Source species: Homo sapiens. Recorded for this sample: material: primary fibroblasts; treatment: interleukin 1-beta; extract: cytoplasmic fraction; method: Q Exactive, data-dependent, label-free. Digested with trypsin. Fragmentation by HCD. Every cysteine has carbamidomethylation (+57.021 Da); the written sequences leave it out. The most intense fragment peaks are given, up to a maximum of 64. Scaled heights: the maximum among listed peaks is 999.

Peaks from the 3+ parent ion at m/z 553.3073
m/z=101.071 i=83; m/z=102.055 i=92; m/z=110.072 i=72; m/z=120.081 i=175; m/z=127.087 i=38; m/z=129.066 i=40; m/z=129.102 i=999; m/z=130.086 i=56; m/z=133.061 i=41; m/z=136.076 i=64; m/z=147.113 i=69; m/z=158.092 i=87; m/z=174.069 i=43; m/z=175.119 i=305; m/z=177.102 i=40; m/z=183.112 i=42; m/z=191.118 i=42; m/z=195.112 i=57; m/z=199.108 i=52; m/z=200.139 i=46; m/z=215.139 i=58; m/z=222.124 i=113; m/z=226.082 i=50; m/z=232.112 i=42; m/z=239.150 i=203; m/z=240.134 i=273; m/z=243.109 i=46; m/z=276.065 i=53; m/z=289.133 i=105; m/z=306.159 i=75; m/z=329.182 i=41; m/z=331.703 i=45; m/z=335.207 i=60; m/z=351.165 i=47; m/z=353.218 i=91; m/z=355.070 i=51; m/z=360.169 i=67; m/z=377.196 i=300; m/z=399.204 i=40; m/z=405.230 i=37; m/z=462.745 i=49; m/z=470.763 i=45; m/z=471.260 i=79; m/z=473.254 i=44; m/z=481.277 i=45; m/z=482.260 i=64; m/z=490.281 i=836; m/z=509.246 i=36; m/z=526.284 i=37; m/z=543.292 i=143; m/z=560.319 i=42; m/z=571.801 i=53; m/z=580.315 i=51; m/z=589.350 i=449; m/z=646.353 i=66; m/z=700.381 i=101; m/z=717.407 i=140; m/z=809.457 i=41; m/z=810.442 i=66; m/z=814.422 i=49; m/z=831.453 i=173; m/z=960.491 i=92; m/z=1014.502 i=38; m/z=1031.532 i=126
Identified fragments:
ion	m/z
y1 +R	175.119
y2 +M	306.159
y3 +A	377.196
y4 +L	490.281
y5 +V	589.350
y6 +Q	717.407
y7 +N	831.453
y8 +E	960.491
y9 +A	1031.532
y10²⁺ +K	580.315
b8²⁺	471.260
y1-NH3	158.092
y2-NH3	289.133
y3-NH3	360.169
y4-NH3	473.254
y6-NH3	700.381
y7-NH3	814.422
y9-NH3	1014.502
y10-NH3²⁺	571.801
b2-H2O	239.150
b2-NH3	240.134
b2-H2O²⁺	120.081
b3-NH3	353.218
b4-H2O	481.277
b4-NH3	482.260
b7-H2O	809.457
b7-NH3	810.442
b7-H2O²⁺	405.230
b8-NH3²⁺	462.745
b9-H2O²⁺	526.284
a1	101.071
KA internal	200.139
NQ internal	243.109
EKA internal	329.182
immonium E	102.055
Top candidate: QKLEKAENQVLAMR
Confidence: confident
Chemical formula: C70H124N22O22S; Backbone bonds with an ion: 10 of 13; Taxon: Homo sapiens